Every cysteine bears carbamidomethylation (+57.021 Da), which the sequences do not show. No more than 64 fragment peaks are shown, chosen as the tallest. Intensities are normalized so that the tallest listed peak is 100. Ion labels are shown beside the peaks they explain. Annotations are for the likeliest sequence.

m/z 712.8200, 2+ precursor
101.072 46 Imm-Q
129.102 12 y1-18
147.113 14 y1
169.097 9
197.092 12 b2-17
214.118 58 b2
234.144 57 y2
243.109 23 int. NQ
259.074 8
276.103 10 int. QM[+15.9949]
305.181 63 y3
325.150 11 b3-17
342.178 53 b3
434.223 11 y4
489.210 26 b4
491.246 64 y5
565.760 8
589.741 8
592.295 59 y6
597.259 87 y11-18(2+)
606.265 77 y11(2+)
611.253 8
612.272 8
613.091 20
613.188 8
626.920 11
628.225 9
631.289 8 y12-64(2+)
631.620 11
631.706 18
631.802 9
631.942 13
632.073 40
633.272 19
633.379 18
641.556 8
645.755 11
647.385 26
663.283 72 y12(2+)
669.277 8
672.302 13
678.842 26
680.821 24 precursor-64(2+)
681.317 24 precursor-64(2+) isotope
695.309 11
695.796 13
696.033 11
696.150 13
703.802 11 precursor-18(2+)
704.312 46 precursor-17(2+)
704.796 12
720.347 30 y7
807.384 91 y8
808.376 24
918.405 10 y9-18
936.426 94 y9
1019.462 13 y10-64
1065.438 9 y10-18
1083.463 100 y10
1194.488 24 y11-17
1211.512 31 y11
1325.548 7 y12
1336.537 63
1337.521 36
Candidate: VNQM[+15.9949]ESQTGEASK - firm, 99%
Elemental formula: C55H93N17O25S | Monoisotopic mass: 1423.6249 Da | Error: +0.4 ppm | Cleavages seen: 12 of 12 | Protein match: Ras GTPase-activating-like protein IQGAP1 (IQGAP1, P46940)

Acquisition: Sample source (organism): Homo sapiens. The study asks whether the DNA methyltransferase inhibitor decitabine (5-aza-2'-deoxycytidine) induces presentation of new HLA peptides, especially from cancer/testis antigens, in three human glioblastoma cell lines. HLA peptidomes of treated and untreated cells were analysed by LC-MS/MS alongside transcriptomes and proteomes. Experimental condition: material: glioblastoma cell line cells. Method used for fragmentation: HCD.